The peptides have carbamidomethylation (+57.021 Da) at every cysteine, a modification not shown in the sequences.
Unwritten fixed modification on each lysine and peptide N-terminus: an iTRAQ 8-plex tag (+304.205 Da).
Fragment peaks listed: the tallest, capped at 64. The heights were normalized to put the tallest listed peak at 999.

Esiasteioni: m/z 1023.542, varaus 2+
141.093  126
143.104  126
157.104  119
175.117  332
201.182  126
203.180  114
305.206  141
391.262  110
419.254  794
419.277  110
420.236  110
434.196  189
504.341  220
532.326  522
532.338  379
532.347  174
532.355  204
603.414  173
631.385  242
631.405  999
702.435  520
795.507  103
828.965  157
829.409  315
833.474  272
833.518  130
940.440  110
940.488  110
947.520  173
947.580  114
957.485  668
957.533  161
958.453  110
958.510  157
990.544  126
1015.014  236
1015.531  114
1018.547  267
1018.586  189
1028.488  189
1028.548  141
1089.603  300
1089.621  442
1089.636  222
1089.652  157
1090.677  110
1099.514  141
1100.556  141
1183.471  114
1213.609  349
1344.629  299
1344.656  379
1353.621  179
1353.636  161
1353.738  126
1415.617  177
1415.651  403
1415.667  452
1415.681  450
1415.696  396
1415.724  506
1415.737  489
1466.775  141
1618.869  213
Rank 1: NLVAMNAAPQGLQSGDR, very high
PTMs: only the fixed ones
Molecular formula: C78[13C]7H144N27[15N]O28S
Share of listed intensity explained: 43%
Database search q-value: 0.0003
Order not shown by the fragments: P9-Q13, S14-D16
Interpreted peaks: 631.41 b3, 419.25 b1, 957.49 y9, 702.44 b4, 1415.67 y14, 532.34 b2, 1213.61 y12, 175.12 y1, 1089.60 b8, 1344.63 y13, 833.47 b5, 1018.55 b7, 1015.01 prec-NH3^2+, 504.34 a2, 434.20 y4, 603.41 a3, 947.52 b6, 1353.74 b11-H2O, 391.26 a1, 940.44 y9-NH3

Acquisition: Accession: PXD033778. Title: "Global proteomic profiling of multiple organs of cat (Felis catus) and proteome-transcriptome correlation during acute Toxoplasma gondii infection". The origin of the sample is Felis catus. Recorded for this sample: time: 7 days post-infection. The protein sample was treated with trypsin for digestion. Instrument = TripleTOF 5600.